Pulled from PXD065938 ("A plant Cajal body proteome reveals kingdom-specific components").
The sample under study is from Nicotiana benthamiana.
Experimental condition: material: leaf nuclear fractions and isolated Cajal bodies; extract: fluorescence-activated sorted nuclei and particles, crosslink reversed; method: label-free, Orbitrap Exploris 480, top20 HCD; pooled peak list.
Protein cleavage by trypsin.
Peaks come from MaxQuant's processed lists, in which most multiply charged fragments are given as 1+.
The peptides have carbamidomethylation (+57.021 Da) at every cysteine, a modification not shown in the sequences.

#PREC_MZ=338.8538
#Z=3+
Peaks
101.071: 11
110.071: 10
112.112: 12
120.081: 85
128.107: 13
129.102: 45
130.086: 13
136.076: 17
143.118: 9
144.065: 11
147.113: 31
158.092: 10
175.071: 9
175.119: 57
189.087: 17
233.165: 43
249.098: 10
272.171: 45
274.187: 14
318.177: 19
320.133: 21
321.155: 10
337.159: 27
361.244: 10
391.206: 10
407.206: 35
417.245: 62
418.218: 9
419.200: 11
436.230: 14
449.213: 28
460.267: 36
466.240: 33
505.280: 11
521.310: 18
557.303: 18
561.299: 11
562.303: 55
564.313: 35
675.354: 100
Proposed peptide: QHAVLQYR [0.99]
Mods: none
Elemental formula: C45H71N15O12
Calculated monoisotopic mass: 1013.5407 Da
Intensity explained: 31%
Residues the ladder does not order: Q1-A3, Q6-Y7
Matched peaks: {"y1": 175.119, "y3": 466.240, "b3": 337.159, "b4": 436.230, "y1-NH3": 158.092, "y2-NH3": 321.155, "y3-NH3": 449.213, "y4-NH3": 562.303, "b2-NH3": 249.098, "b3-NH3": 320.133, "b4-H2O": 418.218, "b4-NH3": 419.200, "a1": 101.071, "imm. H": 110.071, "imm. Y": 136.076}